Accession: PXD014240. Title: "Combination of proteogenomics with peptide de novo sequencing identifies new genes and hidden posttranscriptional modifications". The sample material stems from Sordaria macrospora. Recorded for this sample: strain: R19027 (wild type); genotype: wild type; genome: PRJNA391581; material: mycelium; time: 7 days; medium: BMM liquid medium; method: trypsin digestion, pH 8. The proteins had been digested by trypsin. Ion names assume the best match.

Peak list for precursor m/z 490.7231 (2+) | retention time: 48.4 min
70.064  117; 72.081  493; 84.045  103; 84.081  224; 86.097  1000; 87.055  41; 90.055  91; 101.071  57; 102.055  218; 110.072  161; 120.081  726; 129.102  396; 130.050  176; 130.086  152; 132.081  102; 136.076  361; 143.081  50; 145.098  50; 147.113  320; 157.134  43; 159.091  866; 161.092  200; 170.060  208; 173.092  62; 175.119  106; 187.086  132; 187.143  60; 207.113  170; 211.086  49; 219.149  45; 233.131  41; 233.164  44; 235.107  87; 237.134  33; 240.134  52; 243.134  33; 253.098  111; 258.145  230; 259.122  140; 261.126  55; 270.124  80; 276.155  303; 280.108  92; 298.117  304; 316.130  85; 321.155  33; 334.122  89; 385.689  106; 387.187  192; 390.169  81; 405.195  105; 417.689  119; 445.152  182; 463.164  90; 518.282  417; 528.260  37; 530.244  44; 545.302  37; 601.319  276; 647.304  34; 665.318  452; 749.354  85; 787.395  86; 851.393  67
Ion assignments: {"imm L/I": 86.097, "imm W": 159.091, "y5": 665.318, "y4": 518.282, "y1-H2O": 129.102, "y1": 147.113, "b2-H2O": 298.117, "y2": 276.155, "y5-CH4SO": 601.319, "y2-H2O": 258.145, "imm K-NH3": 84.081, "a1": 102.055, "y3-H2O": 387.187, "b3-H2O": 445.152, "b1": 130.050, "y1-NH3": 130.086, "y6-NH3++": 417.689, "y3": 405.195, "imm E-H2O": 84.045, "b3": 463.164, "WM(+15.99) internal": 334.122, "y6-CH4SO": 787.395, "b2": 316.130, "M(+15.99)LE internal": 390.169, "y6": 851.393, "M(+15.99)L internal": 261.126, "M(+15.99)L-CO internal": 233.131, "y5-H2O": 647.304, "LE internal": 243.134}
Best candidate: (+42.01)-SWM(+15.99)LEEK
Confidence: 99%
Chemical formula: C43H65N9O15S; Calculated mass: 979.4321 Da; Error: -0.4 ppm; Cleavages seen: 6 of 6; Protein's organism: Sordaria macrospora